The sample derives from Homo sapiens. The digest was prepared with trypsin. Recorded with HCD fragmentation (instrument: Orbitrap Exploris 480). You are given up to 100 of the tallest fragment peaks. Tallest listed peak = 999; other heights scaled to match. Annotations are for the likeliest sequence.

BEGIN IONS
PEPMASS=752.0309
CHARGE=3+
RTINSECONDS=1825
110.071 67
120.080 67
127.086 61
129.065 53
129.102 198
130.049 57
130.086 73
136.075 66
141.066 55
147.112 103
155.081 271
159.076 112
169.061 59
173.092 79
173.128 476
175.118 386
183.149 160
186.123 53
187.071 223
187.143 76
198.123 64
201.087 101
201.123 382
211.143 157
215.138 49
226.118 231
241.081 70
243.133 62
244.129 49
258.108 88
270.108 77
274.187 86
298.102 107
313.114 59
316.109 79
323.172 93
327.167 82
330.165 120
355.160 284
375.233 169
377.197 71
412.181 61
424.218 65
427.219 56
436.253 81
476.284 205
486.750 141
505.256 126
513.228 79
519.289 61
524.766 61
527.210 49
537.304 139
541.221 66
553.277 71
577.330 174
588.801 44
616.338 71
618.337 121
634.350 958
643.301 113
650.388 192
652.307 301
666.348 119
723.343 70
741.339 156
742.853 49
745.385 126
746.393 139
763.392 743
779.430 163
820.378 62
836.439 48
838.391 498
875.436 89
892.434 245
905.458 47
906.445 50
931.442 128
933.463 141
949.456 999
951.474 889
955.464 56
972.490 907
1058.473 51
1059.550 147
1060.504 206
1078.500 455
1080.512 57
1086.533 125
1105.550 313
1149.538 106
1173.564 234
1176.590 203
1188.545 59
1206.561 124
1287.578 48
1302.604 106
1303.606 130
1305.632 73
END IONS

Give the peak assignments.
y1 +R = 175.118; y2 +V = 274.187; y3 +T = 375.233; y4 +T = 476.284; y5 +T = 577.330; y6 +G = 634.350; y7 +E = 763.392; y8 +E = 892.434; y9 +G = 949.456; y10 +E = 1078.500; y11 +A = 1149.538; y12 +G = 1206.561; y13 +P = 1303.606; y13²⁺ = 652.307; b2 +LP = 211.143; b4 +PQ = 436.253; b5 +T = 537.304; b6 +L = 650.388; b7 +E = 779.430; b8 +G = 836.439; b9 +D = 951.474; b11 +PG = 1105.550; b12 +A = 1176.590; b13 +E = 1305.632; y6-H2O = 616.338; y7-H2O = 745.385; y9-H2O = 931.442; y12-H2O = 1188.545; y13-H2O²⁺ = 643.301; b5-H2O = 519.289; b9-H2O = 933.463; a2 = 183.149; internal PG-CO = 127.086; internal GA = 129.065; internal GT-H2O = 141.066; internal PG = 155.081; internal GT = 159.076; internal EG-H2O = 169.061; internal AE-CO = 173.092; internal EG = 187.071; internal TL-CO = 187.143; internal PQ-CO = 198.123; internal AE = 201.087; internal TL = 215.138; internal PQ = 226.118; internal LE = 243.133; internal GAE = 258.108; internal GDP = 270.108; internal PPQ = 323.172; internal PQT = 327.167; internal PGAE = 355.160; internal PGAEG = 412.181; internal PPQT = 424.218; internal PGAEGE = 541.221; internal PPQTLE = 666.348

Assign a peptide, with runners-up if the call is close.
LPPQTLEGDPGAEGEEGTTTVR [almost certain, 98%]
Probably co-isolated: SLESNPEQLQAMR (2+), giving b2 = 201.123; b3 = 330.165; y3 = 377.197; y4 = 505.256; y5 = 618.337; y6 = 746.393; y7 = 875.436; y8 = 972.490; y9 = 1086.533; y10 = 1173.564; y11 = 1302.604